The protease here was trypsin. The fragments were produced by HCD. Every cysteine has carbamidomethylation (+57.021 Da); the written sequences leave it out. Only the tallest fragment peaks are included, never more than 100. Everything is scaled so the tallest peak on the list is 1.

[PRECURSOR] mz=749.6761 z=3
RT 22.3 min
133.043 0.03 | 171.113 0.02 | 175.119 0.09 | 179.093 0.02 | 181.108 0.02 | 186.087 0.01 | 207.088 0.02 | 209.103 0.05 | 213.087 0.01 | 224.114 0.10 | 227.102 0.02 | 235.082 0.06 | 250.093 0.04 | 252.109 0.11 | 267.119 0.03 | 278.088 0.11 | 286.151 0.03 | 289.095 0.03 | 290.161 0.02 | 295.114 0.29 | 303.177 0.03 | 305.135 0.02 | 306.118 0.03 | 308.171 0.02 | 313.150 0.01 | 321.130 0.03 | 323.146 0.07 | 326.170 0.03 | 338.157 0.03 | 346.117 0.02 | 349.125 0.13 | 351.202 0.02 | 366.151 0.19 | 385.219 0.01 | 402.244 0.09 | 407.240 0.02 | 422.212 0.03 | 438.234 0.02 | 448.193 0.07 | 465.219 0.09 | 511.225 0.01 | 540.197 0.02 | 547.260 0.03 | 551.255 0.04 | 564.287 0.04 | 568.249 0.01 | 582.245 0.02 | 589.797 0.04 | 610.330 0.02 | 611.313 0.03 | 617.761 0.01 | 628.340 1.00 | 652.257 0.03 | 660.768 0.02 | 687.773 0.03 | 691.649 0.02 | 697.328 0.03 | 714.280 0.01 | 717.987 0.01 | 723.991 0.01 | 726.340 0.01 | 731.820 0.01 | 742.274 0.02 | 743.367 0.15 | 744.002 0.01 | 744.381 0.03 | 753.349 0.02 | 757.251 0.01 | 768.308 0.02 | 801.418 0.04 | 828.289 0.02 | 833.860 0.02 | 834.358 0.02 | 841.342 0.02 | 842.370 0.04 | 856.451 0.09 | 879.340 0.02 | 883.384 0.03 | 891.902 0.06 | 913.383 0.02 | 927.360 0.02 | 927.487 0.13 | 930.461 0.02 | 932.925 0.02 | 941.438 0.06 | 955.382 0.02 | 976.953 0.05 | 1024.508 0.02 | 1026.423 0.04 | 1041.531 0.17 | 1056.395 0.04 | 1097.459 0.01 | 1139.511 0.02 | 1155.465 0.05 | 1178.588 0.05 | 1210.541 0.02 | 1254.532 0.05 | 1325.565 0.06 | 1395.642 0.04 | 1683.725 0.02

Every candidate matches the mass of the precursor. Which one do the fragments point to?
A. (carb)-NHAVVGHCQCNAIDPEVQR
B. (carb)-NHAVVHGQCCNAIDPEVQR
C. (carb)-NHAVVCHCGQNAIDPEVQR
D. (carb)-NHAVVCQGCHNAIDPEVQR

Answer: D
Totals of matched b and y ions: 18 for A, 18 for B, 18 for C and 21 for D.

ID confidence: confident
Peak identities: 133.04 (Imm-C(cam)), 171.11 (int. AV), 175.12 (y1), 181.11 (int. HA-CO), 186.09 (int. QG), 209.10 (int. HA), 213.09 (int. DP), 224.11 (int. HN-CO), 227.10 (int. PE), 252.11 (int. HN), 267.12 (a2), 278.09 (b2-NH3), 286.15 (y2-NH3), 289.10 (int. CQ), 295.11 (b2), 303.18 (y2), 308.17 (int. HAV), 323.15 (int. HNA), 326.17 (int. IDP), 338.16 (a3), 346.12 (int. CQG), 349.13 (b3-NH3), 366.15 (b3), 385.22 (y3-NH3), 402.24 (y3), 407.24 (int. HAVV), 448.19 (b4-NH3), 465.22 (b4), 547.26 (b5-NH3), 564.29 (b5), 589.80 (y10++), 610.33 (y5-H2O), 611.31 (y5-NH3), 628.34 (y5), 652.26 (b11-NH3++), 660.77 (b11++), 687.77 (b12-NH3++), 697.33 (y18+++), 726.34 (y6-NH3), 743.37 (y6), 744.00 (p-NH3+++), 753.35 (y13-H2O++), 833.86 (y14-NH3++), 834.36 (b7-H2O), 842.37 (y14++), 856.45 (y7), 883.38 (y15-NH3++), 891.90 (y15++), 927.49 (y8), 932.93 (y16-NH3++), 941.44 (y16++), 976.95 (y17++), 1024.51 (y9-NH3), 1041.53 (y9), 1178.59 (y10), 1395.64 (y12), 1683.73 (y14)